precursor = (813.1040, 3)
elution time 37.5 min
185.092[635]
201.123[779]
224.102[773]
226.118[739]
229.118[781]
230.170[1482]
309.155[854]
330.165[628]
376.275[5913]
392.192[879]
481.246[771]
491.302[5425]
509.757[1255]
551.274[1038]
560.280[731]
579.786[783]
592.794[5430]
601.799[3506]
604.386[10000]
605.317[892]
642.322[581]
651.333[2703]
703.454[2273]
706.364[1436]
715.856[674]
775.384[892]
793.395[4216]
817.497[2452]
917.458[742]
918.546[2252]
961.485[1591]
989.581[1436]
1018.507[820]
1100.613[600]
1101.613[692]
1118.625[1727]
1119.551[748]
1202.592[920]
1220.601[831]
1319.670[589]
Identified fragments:
185.092  internal SP
201.123  internal VT
226.118  internal PAG
229.118  internal VE
230.170  intact tag
330.165  internal TVE
376.275  y1
491.302  y2
604.386  y3
605.317  b3
703.454  y4
706.364  b4
775.384  b5-H2O
793.395  b5
817.497  y5
918.546  y6
961.485  b7
989.581  y7
1018.507  b8
1100.613  y8-H2O
1101.613  y8-H2O isotope
1118.625  y8
1119.551  b9
1202.592  b10-H2O
1220.601  b10
1319.670  b11
Likeliest peptide: [TMT6plex]-EM[Oxidation]VTSPAGTTVEATNVLDK[TMT6plex] [0.99]
Modifications: a TMT 6/10/11-plex tag on the N-terminus, oxidation on M2 and a TMT 6/10/11-plex tag on K19; Share of listed intensity explained: 71%; Bonds covered: 15 of 18; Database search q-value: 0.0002; Source protein: Pyrroline-5-carboxylate reductase (proC, A0A6P1ZEE9); Observed mass: 2436.290 Da

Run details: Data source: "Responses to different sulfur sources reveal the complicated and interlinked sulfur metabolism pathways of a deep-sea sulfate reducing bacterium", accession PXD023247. The sample under study is from Oceanidesulfovibrio marinus. Proteins were subjected to digestion with trypsin. Fragmentation by HCD; spectra measured on Q Exactive Plus.